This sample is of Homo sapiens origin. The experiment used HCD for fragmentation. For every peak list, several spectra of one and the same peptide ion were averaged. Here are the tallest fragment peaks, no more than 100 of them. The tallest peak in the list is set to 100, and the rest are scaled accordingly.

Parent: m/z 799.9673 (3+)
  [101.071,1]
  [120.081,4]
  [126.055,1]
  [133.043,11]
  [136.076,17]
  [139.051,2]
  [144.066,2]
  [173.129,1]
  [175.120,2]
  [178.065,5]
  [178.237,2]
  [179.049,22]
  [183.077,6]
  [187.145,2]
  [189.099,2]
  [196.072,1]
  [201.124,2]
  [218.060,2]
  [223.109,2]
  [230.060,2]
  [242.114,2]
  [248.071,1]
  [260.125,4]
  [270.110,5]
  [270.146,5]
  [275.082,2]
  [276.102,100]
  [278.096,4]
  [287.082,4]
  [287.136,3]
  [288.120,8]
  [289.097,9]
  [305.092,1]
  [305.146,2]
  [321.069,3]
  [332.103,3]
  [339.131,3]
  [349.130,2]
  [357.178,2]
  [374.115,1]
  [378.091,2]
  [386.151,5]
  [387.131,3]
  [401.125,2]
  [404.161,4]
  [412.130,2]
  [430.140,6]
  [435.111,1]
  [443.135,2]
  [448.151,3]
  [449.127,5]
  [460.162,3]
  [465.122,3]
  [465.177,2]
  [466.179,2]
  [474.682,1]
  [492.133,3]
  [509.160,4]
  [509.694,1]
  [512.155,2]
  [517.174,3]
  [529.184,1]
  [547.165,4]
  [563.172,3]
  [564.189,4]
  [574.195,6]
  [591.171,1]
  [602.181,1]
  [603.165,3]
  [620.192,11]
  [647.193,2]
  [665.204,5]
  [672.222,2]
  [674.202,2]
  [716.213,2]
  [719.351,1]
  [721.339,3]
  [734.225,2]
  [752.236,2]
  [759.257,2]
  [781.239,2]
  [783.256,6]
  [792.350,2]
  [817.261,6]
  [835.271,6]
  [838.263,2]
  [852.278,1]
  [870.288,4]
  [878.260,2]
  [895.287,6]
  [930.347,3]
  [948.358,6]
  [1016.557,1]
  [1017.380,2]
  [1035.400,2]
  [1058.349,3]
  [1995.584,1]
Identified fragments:
276.102	y2
179.049	y1
136.076	immonium Y
133.043	immonium C(cam)
289.097	int C(cam)Q
288.120	b3
948.358	b9-H2O
430.140	b4-H2O
835.271	b8-H2O
895.287	y8
183.077	b2-H2O
270.110	b3-H2O
665.204	b6
449.127	int C(cam)C(cam)Q
386.151	y3-H2O
260.125	a3
404.161	y3
547.165	y4-NH3
287.082	int GSC(cam)-H2O
564.189	y4
448.151	b4
387.131	y3-NH3
1058.349	y9
332.103	int GGGC(cam)
465.122	int GSC(cam)C(cam)
321.069	int C(cam)C(cam)
647.193	b6-H2O
144.066	b1
734.225	b7-H2O
752.236	b7
275.082	int GGC(cam)
201.124	int LS
230.060	int SC(cam)-H2O
838.263	y7
378.091	int C(cam)C(cam)G
878.260	y8-NH3
218.060	int C(cam)G
781.239	y6
173.129	int LS-CO
101.071	immonium Q
248.071	int SC(cam)
435.111	int GGC(cam)C(cam)
305.092	int GSC(cam)
Assignment: (ac)-TGSC(cam)C(cam)GSTLSSLSYGGGC(cam)C(cam)QPC(cam)
Probability correct: 99%
Calculated monoisotopic mass: 2396.8800 Da
Share of listed intensity explained: 66%